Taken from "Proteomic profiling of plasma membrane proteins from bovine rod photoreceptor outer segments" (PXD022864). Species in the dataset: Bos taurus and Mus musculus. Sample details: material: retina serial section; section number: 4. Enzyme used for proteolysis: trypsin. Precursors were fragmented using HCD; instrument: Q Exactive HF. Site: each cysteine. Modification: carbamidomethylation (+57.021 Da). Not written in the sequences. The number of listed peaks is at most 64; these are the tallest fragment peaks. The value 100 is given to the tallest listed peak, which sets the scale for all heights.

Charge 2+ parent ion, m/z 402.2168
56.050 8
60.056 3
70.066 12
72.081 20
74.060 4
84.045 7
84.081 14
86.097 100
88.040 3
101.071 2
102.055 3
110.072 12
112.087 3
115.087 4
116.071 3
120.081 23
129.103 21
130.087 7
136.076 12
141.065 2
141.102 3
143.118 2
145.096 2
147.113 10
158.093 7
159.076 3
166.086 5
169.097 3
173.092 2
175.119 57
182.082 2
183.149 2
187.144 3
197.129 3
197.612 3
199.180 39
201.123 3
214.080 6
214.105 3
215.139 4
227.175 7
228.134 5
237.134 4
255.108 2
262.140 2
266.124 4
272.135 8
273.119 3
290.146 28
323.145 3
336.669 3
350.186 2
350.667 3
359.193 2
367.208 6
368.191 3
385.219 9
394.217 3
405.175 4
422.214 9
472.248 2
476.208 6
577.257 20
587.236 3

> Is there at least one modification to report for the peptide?
None.

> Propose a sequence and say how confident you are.
LLTADDR, confident, 98%

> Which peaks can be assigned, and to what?
imm T = 74.060 | imm L/I = 86.097 | imm D = 88.040 | imm R-NH3 = 112.087 | TA-CO internal = 145.096 | y1-NH3 = 158.093 | TA internal = 173.092 | y1 = 175.119 | LT-CO internal = 187.144 | LT-H2O internal = 197.129 | a2 = 199.180 | LT internal = 215.139 | b2 = 227.175 | y2-H2O = 272.135 | y2-NH3 = 273.119 | y2 = 290.146 | y6-H2O++ = 336.669 | y3 = 405.175 | y4 = 476.208 | y5 = 577.257

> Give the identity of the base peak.
The ion imm L/I accounts for m/z 86.097: the immonium ion of leucine or isoleucine.